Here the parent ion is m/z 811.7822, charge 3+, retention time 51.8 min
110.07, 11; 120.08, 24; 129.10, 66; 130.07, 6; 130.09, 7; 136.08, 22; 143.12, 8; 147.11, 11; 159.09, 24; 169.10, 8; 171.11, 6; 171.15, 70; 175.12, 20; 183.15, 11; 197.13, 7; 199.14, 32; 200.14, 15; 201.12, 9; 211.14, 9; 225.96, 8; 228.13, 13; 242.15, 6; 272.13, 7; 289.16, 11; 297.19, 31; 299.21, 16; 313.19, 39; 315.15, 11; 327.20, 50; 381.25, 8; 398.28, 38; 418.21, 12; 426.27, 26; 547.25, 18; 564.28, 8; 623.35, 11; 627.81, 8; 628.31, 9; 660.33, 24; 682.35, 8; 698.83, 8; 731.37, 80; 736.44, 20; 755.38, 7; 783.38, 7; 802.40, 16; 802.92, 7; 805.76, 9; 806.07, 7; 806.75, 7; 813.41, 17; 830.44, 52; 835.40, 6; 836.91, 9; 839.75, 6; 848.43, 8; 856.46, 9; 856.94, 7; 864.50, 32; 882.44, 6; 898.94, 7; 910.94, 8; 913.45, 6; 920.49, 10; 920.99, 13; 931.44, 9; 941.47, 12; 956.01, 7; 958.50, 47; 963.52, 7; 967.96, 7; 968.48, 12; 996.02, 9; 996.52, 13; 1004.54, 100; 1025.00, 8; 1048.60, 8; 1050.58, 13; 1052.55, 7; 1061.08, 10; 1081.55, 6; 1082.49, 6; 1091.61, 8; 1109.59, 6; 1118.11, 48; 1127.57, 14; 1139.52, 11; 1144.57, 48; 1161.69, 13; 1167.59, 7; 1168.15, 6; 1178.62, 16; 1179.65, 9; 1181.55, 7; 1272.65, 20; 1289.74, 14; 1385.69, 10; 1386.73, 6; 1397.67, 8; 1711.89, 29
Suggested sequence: VVGGIPAKPTQIQWQVALEENR [99%]
Elemental formula: C109H177N31O32
Calculated monoisotopic mass: 2432.3176 Da
Error: +2.9 ppm
Intensity explained: 66%
Bonds covered: 17 of 21
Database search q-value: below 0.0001
Explained peaks: 175.12 -> y1 +R | 289.16 -> y2 +N | 418.21 -> y3 +E | 547.25 -> y4 +E | 660.33 -> y5 +L | 731.37 -> y6 +A | 830.44 -> y7 +V | 958.50 -> y8 +Q | 1144.57 -> y9 +W | 1272.65 -> y10 +Q | 1711.89 -> y14 | 920.49 -> y15++ +K | 956.01 -> y16++ +A | 1004.54 -> y17++ +P | 1061.08 -> y18++ +I | 1118.11 -> y20++ +GG | 199.14 -> b2 +VV | 313.19 -> b4 +GG | 426.27 -> b5 +I | 1048.60 -> b11 | 1161.69 -> b12 +I | 1289.74 -> b13 +Q | 813.41 -> y7-NH3 | 941.47 -> y8-NH3 | 1127.57 -> y9-NH3 | 564.28 -> y9-NH3++ | 627.81 -> y10-H2O++ | 628.31 -> y10-NH3++ | 996.02 -> y17-NH3++ | 1052.55 -> y18-NH3++ | 1109.59 -> y20-NH3++ | 171.15 -> a2 | 398.28 -> a5 | 143.12 -> internal GI-CO | 169.10 -> internal PA | 171.11 -> internal GI | 183.15 -> internal IP-CO | 200.14 -> internal AK | 211.14 -> internal IP | 228.13 -> internal QV | 242.15 -> internal QI | 297.19 -> internal PAK | 315.15 -> internal QW | 327.20 -> internal KPT | 159.09 -> immonium W | 920.99 -> y15++ isotope | 996.52 -> y17-NH3++ isotope

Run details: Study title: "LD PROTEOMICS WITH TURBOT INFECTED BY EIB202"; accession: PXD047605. The sample was prepared from Scophthalmus maximus. Sample details: material: liver lipid droplets; time: 48 hours post-injection; treatment: PBS injection (control). The peptides come from proteins digested with trypsin. These are HCD spectra acquired on Q Exactive HF.